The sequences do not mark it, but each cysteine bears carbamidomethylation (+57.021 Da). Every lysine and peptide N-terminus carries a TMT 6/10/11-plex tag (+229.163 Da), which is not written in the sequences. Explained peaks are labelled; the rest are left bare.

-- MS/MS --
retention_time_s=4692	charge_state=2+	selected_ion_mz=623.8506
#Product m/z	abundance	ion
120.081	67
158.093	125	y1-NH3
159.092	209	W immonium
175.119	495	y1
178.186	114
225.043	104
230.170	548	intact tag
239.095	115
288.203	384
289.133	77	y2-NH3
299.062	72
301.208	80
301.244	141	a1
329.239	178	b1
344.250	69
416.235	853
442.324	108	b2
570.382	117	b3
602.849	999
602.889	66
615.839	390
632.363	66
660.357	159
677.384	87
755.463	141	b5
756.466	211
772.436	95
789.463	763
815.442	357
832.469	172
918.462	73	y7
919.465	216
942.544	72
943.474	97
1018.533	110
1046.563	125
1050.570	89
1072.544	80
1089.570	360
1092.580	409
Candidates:
1. VLQGQWMR (0.98)
Molecular formula: C53[13C]4H92N15[15N]O13S | Theoretical neutral mass: 1245.6855 Da | Precursor error: +0.9 ppm | Bond coverage: 5 of 7 | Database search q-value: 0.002 | Source protein: Cytochrome b-c1 complex subunit 1, mitochondrial (UQCRC1, P31930) | Measured neutral mass: 1245.687 Da

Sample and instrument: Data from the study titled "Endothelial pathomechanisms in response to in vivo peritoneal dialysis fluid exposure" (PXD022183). The sample analysed here came from Homo sapiens. The peptides come from proteins digested with trypsin. Instrument and fragmentation method: Q Exactive, HCD.